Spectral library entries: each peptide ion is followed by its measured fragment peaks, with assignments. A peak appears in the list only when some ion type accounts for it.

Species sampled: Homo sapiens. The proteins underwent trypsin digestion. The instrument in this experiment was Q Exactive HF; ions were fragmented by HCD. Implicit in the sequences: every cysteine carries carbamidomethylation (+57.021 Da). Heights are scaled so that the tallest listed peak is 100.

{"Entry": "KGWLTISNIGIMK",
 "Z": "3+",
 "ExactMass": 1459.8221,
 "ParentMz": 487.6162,
 "productMz": [104.053, 129.103, 130.086, 147.113, 159.092, 278.154, 285.159, 391.238, 448.259, 485.288, 561.342, 568.327, 586.338, 675.388, 699.426, 745.395, 762.419, 900.506],
 "height": [6, 12, 6, 13, 100, 20, 6, 6, 31, 16, 11, 27, 26, 12, 8, 7, 30, 9],
 "ann": ["immonium M", "y1-H2O", "y1-NH3", "y1", "immonium W", "y2", "b5-NH3++", "y3", "y4", "b4", "y5", "b5-H2O", "b5", "y6", "b6", "y7-NH3", "y7", "b8"]}
Confidence in the match: 99%